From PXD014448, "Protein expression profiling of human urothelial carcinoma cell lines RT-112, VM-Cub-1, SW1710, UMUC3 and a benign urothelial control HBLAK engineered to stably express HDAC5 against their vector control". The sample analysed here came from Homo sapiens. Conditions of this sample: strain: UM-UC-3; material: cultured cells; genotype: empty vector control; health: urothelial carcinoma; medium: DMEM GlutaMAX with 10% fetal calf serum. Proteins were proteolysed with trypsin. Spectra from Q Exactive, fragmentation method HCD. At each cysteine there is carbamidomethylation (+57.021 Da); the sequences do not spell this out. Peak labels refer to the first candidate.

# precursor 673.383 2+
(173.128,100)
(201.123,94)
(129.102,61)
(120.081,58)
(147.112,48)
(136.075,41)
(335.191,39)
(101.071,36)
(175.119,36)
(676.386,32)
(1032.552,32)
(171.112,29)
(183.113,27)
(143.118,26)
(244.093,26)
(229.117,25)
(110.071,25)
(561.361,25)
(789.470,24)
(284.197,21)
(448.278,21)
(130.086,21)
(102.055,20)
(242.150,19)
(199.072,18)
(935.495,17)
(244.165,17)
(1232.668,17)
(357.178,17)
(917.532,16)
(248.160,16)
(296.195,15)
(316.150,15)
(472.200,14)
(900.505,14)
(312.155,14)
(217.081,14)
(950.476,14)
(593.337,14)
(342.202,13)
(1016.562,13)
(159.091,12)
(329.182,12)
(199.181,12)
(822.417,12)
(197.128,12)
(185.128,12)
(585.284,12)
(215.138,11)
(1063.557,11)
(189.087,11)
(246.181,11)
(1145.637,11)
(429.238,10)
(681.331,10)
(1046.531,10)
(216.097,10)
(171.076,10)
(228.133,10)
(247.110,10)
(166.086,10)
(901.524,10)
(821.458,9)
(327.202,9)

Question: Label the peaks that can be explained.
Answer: [(147.112, "y1"), (248.160, "y2"), (335.191, "y3"), (448.278, "y4"), (561.361, "y5"), (676.386, "y6"), (789.470, "y7"), (917.532, "y8"), (1032.552, "y9"), (1145.637, "y10"), (1232.668, "y11"), (201.123, "b2"), (429.238, "b4"), (129.102, "y1-18"), (130.086, "y1-17"), (900.505, "y8-17"), (183.113, "b2-18"), (296.195, "b3-18"), (173.128, "a2"), (171.076, "int(ST-18)"), (189.087, "int(ST)"), (216.097, "int(DQ-28)"), (229.117, "int(LD)"), (242.150, "int(QI)"), (244.093, "int(DQ)"), (316.150, "int(SLD)"), (342.202, "int(IDL)"), (357.178, "int(LDQ)"), (472.200, "int(DQID)"), (101.071, "immonium Q")]

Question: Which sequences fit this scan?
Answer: ISLDQIDLLSTK [confident, 99%]